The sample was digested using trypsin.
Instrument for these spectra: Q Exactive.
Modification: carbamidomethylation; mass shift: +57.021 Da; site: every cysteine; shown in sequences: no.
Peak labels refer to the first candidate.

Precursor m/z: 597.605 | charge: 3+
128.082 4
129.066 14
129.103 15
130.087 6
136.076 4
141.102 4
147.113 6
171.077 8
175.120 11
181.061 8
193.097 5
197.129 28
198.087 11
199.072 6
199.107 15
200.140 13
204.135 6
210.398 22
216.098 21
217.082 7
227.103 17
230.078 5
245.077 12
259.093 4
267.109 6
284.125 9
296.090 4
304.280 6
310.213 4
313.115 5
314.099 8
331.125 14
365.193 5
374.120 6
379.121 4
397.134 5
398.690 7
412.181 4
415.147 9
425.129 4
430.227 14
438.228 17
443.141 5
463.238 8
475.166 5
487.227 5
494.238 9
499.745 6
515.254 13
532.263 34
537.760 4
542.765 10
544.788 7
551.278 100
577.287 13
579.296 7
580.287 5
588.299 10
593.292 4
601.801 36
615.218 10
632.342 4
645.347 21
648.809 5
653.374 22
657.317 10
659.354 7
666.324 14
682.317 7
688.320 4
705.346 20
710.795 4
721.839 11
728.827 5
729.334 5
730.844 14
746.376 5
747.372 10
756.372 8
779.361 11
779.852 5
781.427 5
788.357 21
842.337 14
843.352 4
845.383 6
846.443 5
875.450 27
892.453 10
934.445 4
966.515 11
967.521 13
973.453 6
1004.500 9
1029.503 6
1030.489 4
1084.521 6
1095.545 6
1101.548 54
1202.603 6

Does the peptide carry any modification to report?
No, nothing to report.

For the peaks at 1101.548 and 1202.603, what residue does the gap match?
For a gap of 101.055, the match is threonine (T), with residue mass 101.048.

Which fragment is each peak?
147.113 y1 | 577.287 y4 | 705.346 y5 | 875.450 y7 | 438.228 y7²⁺ | 1004.500 y8 | 1101.548 y9 | 551.278 y9²⁺ | 1202.603 y10 | 601.801 y10²⁺ | 666.324 y11²⁺ | 730.844 y12²⁺ | 788.357 y13²⁺ | 845.383 y14²⁺ | 216.098 b2 | 331.125 b3 | 129.103 y1-H2O | 130.087 y1-NH3 | 688.320 y5-NH3 | 494.238 y8-NH3²⁺ | 1084.521 y9-NH3 | 542.765 y9-NH3²⁺ | 593.292 y10-NH3²⁺ | 657.317 y11-H2O²⁺ | 721.839 y12-H2O²⁺ | 779.852 y13-NH3²⁺ | 198.087 b2-H2O | 199.072 b2-NH3 | 313.115 b3-H2O | 314.099 b3-NH3 | 443.141 b4-NH3 | 199.107 int TP | 217.082 int DE-CO | 227.103 int PE | 230.078 int ND | 245.077 int DE | 259.093 int EE | 284.125 int PEG | 374.120 int DEE | 475.166 int DEET

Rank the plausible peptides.
TNDEETPEGLQNCRK
Assignment confidence: 99%

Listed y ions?
y1, y4, y5, y7, y8, y9, y10, y11, y12, y13 and y14.

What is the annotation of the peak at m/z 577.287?
What appears at m/z 577.287 is y4, namely the last 4 residues (NCRK), charge 1+.

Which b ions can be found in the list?
b2 and b3.

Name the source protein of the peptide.
HEAT repeat-containing protein (TGGT1_229180, S7V226), residues 338 to 352.